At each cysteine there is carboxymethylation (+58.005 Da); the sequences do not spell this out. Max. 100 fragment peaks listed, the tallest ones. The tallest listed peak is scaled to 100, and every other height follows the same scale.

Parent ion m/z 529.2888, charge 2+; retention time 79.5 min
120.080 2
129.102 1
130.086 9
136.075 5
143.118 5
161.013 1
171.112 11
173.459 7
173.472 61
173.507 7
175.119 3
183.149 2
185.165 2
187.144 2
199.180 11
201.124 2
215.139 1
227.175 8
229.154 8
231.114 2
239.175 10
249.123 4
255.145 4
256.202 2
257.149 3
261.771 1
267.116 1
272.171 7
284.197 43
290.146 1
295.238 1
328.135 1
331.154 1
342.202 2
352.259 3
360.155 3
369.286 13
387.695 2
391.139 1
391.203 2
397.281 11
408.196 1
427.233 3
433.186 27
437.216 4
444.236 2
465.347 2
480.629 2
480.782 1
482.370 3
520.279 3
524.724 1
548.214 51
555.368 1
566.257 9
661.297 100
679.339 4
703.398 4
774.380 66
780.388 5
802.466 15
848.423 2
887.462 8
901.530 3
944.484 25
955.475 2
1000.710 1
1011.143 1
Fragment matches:
ion	m/z
y1	175.119
y2	272.171
y3	433.186
y4	548.214
y5	661.297
y5++	331.154
y6	774.380
y6++	387.695
y7	887.462
y7++	444.236
y8	944.484
b2	171.112
b3	284.197
b4	397.281
y2-NH3	255.145
a2	143.118
a3	256.202
a4	369.286
precursor-H2O++	520.279
internal LL-CO	199.180
internal LL	227.175
internal LLD	342.202
Call: LGLLLDCPR [0.99]
Modified residues: only the fixed ones
Molecular formula: C46H80N12O14S
Precursor error: -0.7 ppm
Cleavages seen: 8 of 8
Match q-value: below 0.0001
Observed mass: 1056.563 Da
Residues the ladder does not order: none

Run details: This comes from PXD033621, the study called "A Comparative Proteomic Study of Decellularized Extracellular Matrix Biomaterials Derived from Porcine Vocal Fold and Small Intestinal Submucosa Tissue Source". The material is from Sus scrofa. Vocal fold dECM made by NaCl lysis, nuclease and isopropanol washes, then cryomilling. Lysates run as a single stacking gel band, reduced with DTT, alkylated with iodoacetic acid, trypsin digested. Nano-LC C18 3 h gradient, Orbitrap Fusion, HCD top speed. Experimental condition: material: vocal fold; treatment: native (not decellularized). Proteolysis was carried out with trypsin. Spectra from Orbitrap Fusion.